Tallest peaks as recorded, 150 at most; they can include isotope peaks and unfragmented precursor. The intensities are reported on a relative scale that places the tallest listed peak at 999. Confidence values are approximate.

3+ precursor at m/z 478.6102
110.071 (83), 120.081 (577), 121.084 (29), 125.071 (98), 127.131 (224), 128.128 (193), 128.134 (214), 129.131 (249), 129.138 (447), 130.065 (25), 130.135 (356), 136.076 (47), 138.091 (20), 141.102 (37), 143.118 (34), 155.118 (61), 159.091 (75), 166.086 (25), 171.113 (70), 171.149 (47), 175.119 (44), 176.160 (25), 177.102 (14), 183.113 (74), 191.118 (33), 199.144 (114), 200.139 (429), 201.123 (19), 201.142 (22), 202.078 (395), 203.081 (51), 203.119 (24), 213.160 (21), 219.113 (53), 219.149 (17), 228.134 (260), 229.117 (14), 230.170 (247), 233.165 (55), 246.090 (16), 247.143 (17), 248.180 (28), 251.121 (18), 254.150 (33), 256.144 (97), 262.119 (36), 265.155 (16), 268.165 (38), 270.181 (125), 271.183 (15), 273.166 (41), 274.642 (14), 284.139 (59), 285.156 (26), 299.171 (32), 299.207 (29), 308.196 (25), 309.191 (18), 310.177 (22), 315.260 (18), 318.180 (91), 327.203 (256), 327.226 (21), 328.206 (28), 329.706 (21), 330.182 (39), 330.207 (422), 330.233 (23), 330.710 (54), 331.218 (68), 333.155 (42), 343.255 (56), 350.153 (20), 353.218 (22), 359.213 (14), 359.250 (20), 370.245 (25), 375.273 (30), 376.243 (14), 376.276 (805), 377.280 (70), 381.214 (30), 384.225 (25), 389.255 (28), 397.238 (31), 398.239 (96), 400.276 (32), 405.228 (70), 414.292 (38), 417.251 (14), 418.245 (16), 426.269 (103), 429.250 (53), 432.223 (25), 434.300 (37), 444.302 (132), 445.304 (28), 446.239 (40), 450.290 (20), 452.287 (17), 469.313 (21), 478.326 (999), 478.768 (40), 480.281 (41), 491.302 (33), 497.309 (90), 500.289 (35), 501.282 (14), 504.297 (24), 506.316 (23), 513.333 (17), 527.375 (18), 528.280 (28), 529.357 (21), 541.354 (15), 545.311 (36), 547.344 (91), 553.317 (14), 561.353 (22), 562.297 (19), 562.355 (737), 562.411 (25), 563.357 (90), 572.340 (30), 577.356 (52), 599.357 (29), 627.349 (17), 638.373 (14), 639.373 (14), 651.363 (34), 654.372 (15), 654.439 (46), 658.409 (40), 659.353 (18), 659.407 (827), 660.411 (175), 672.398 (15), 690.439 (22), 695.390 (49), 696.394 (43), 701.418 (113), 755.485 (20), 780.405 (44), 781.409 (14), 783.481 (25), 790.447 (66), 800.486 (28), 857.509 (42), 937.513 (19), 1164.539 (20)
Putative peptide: NLVVAFMPWK[TMT6plex]
Posterior probability: 0.99
Other contenders: none found
Molecular formula: C67[13C]4H109N14[15N]O14S
Theoretical neutral mass: 1432.8104 Da
Intensity explained: 63%
Bond coverage: 8 of 9
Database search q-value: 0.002
Neutral mass: 1432.809 Da
Explained peaks:
120.081 Imm-F
121.084 Imm-F M+1
127.131 reporter ion
128.128 reporter ion
128.134 reporter ion
129.131 reporter ion
129.138 reporter ion
130.135 reporter ion
143.118 int VA-CO
159.091 Imm-W
171.113 int VA
171.149 int VV-CO
191.118 int AF-CO
199.144 int VV
200.139 a2
201.142 a2 M+1
213.160 int LV
219.113 int AF
228.134 b2
230.170 intact tag
256.144 int PW-CO
270.181 int VVA
271.183 int VVA M+1
273.166 y2-NH3(2+)
284.139 int PW
299.207 a3
309.191 b3-H2O
310.177 b3-NH3
318.180 int VAF
327.203 b3
328.206 b3 M+1
330.207 y3(2+)
330.710 y3(2+) M+1
350.153 int AFM
359.250 y1-NH3
376.276 y1
377.280 y1 M+1
417.251 int VVAF
426.269 b4
469.313 a5
480.281 b5-NH3
497.309 b5
562.355 y2
563.357 y2 M+1
627.349 b6-NH3
659.407 y3
660.411 y3 M+1
790.447 y4
937.513 y5

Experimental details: Sampled organism(s): Chryseobacterium sp. P567. For digestion, trypsin was used. Precursors were fragmented using HCD; instrument: Orbitrap Exploris 480.